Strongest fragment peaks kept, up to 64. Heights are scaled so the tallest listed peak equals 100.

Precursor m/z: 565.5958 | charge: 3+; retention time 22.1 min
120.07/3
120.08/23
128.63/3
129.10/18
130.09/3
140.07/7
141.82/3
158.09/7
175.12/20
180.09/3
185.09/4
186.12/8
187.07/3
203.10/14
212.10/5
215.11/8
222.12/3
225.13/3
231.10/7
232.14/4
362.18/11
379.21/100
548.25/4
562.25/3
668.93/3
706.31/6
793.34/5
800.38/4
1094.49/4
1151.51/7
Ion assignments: {"175.12": "y1+ +R", "562.25": "y5+", "706.31": "y7+ +GS", "793.34": "y8+ +S", "1094.49": "y11+ +PGF", "1151.51": "y12+ +G", "231.10": "b2+ +TE", "158.09": "y1-NH3+", "203.10": "a2+", "212.10": "internal GPG", "120.08": "imm(F)"}
Match: TEGAGKGPGFSGSGSQDR [0.90]
PTMs: none; Theoretical neutral mass: 1693.7656 Da; Mass error: -0.0 ppm; Matched intensity: 35%; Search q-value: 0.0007; Neutral mass: 1693.766 Da

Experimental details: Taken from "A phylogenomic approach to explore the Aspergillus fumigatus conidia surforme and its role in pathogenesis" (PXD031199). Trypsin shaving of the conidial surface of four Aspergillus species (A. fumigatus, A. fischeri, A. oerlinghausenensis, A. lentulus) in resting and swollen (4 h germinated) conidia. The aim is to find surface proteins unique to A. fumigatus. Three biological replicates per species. Conditions of this sample: material: conidial surface peptides (trypsin shaving); medium: potato dextrose agar. The protease here was trypsin. Instrument for these spectra: Q Exactive HF.